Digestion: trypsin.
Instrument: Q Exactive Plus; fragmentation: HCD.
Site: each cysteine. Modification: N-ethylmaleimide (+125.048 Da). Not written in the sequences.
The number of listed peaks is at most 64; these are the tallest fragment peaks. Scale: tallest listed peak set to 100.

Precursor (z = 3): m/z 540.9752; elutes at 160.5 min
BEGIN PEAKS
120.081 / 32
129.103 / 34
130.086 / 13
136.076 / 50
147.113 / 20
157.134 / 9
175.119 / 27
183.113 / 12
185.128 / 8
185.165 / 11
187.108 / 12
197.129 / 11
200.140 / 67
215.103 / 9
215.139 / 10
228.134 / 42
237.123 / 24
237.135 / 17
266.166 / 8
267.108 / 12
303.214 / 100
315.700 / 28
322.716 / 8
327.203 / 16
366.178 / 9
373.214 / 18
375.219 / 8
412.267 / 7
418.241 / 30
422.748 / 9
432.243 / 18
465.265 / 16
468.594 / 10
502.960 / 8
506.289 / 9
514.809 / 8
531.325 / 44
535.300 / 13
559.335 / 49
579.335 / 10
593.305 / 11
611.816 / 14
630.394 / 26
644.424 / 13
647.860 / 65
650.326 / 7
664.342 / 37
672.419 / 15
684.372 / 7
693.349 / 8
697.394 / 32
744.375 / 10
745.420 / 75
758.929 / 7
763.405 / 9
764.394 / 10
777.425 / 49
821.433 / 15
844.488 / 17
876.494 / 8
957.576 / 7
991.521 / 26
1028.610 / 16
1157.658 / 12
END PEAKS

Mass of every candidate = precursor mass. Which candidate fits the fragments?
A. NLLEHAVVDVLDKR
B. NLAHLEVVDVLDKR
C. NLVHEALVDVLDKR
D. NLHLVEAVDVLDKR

C: NLVHEALVDVLDKR. For the b and y ions, the match counts are 16 for A, 16 for B, 25 for C and 16 for D.

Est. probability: 0.99
Peak assignments: internal AL-CO (157.13), y1 (175.12), internal AL (185.13), internal VD-CO (187.11), a2 (200.14), internal VD (215.10), b2 (228.13), internal VH (237.14), y4++ (266.17), internal HE (267.11), y2 (303.21), y5++ (315.70), b3 (327.20), internal VHE (366.18), y6++ (373.21), y3 (418.24), y7++ (422.75), y11+++ (432.24), y12+++ (465.27), y13+++ (502.96), y9++ (514.81), y4 (531.33), precursor-NH3+++ (535.30), y10++ (579.34), b5 (593.31), y5 (630.39), y11++ (647.86), b6 (664.34), y12++ (697.39), y6 (745.42), b7 (777.43), y7 (844.49), b8 (876.49), y8 (957.58), b9 (991.52), y9 (1028.61), y10 (1157.66)